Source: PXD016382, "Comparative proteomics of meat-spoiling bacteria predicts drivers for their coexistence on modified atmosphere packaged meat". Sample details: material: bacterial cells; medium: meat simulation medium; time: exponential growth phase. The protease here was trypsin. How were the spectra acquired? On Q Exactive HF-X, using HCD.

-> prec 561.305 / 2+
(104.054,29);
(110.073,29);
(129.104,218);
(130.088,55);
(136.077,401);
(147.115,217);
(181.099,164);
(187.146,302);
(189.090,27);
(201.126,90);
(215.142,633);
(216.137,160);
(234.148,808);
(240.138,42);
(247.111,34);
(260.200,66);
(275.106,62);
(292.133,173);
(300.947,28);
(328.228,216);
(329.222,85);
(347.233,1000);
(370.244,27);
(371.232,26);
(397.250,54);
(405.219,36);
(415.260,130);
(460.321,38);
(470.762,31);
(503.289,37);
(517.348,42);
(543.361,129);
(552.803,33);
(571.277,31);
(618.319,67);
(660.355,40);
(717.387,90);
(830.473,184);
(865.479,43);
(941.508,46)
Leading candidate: YQLVDDQIK, confident, 99%
Mods: none; Formula: C50H80N12O17; Calculated monoisotopic mass: 1120.5764 Da; Protein match: M3 family oligoendopeptidase (KII88_02230, A0AB35FXK4); Position in protein: 26-34; Taxon: Leuconostoc gelidum
Fragment ions: 129.104 is y1-H2O, 130.088 is y1-NH3, 136.077 is imm Y, 147.115 is y1, 260.200 is y2, 275.106 is b2-NH3, 292.133 is b2, 371.232 is y3-NH3, 405.219 is b3, 470.762 is y8-H2O++, 503.289 is y4, 618.319 is y5, 717.387 is y6, 830.473 is y7, 941.508 is y8-NH3